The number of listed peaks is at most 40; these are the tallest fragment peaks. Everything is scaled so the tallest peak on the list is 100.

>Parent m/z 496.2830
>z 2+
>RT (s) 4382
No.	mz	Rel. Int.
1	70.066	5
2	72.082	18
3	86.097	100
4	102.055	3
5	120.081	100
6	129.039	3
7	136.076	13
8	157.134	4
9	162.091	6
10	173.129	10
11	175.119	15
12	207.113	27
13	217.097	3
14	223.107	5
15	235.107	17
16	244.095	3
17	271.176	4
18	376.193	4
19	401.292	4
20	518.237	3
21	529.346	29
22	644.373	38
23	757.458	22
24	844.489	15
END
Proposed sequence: FSIDGALLR, 0.99
Monoisotopic mass: 990.5498 Da
Explained intensity: 84%
Backbone bonds with an ion: 6 of 8
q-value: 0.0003
Residues whose order the peaks leave open: G5-A6
Fragment annotation: y1 = 175.119 | y3 = 401.292 | y5 = 529.346 | y6 = 644.373 | y7 = 757.458 | y8 = 844.489 | b2 = 235.107 | y2-NH3 = 271.176 | b2-H2O = 217.097 | a2 = 207.113 | int(DGA) = 244.095 | Imm-L/I = 86.097 | Imm-F = 120.081

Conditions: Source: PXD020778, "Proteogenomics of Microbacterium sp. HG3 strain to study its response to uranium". The sample was obtained from Microbacterium sp. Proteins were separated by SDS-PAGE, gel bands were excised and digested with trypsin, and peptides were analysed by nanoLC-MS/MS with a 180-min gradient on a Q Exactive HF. Enzymatic digestion was performed using trypsin. The experiment used Q Exactive HF as its mass spectrometer.